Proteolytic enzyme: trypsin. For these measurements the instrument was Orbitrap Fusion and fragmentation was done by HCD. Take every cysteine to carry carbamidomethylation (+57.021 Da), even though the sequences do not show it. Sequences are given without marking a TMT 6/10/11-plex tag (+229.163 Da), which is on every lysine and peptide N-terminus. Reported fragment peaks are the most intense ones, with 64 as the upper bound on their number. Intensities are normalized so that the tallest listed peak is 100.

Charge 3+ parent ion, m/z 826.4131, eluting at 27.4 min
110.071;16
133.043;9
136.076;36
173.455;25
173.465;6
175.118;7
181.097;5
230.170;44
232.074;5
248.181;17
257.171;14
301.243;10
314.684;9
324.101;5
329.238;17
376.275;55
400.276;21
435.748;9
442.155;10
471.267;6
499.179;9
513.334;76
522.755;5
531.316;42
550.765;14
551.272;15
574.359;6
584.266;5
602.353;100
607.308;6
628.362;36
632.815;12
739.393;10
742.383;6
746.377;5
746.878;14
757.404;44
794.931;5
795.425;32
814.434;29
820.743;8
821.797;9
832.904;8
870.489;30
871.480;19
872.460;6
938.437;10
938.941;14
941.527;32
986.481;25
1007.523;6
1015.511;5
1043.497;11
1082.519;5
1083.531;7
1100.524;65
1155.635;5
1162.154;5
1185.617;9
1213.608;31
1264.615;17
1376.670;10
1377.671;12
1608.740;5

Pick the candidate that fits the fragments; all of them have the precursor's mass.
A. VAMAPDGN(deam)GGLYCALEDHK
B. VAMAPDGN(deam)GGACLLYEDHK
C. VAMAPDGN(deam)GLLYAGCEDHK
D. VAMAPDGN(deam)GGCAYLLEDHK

Option A, VAMAPDGN(deam)GGLYCALEDHK.

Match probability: 98%
Annotated peaks: {"602.353": "b4", "513.334": "y2", "1100.524": "b10", "376.275": "y1", "757.404": "y4", "230.170": "tag ion", "531.316": "b3", "136.076": "imm(Y)", "628.362": "y3", "941.527": "y6", "1213.608": "b11", "870.489": "y5", "814.434": "b6", "986.481": "b8", "400.276": "b2", "1264.615": "y8", "329.238": "b1", "110.071": "imm(H)", "938.941": "y15++ M+1", "257.171": "y2++", "1377.671": "b12 M+1", "632.815": "y8++", "1043.497": "b9", "1376.670": "b12", "938.437": "y15++", "442.155": "internal PDGN(deam)G", "301.243": "a1", "739.393": "y4-H2O", "499.179": "internal PDGN(deam)GG", "133.043": "imm(C(cam))", "435.748": "y5++", "1185.617": "a11", "314.684": "y3++", "820.743": "parent-NH3+++", "471.267": "y6++", "574.359": "a4", "1015.511": "a9", "746.377": "y11++", "1082.519": "b10-H2O", "324.101": "internal YC", "232.074": "internal CA"}